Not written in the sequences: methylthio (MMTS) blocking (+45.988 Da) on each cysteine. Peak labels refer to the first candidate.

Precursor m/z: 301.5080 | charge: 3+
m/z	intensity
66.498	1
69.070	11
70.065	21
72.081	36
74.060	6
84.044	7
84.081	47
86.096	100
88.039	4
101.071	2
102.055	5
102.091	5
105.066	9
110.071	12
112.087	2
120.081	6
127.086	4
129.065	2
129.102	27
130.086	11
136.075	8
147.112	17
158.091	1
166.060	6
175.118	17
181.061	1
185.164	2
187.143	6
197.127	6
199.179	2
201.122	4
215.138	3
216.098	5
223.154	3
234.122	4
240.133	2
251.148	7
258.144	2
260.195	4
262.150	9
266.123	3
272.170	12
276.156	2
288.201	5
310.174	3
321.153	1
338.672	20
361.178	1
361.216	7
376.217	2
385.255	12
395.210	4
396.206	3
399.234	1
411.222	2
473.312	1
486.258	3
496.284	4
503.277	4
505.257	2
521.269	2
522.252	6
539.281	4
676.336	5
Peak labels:
  147.112 y1
  74.060 y1++
  310.174 y2
  411.222 y3
  539.281 y4
  676.336 y5
  338.672 y5++
  395.210 y6++
  129.102 y1-H2O
  130.086 y1-NH3
  521.269 y4-H2O
  522.252 y4-NH3
  199.179 a2
  84.044 imm Q-NH3
  84.081 imm K-NH3
  86.096 imm L/I
  101.071 imm Q
  110.071 imm H
  136.075 imm Y
Shortlist:
  IIHQTYK (99%)
Modifications: none
Calculated monoisotopic mass: 901.5022 Da
Cleavages seen: 6 of 6
Order not fixed by the main ion series: none

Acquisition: Organism: Saccharomyces cerevisiae. Sample conditions: material: whole cell lysate, affinity pulldown eluate; medium: YPD; time: mid-exponential phase. For digestion, trypsin was used. What were the spectra measured on? Q Exactive.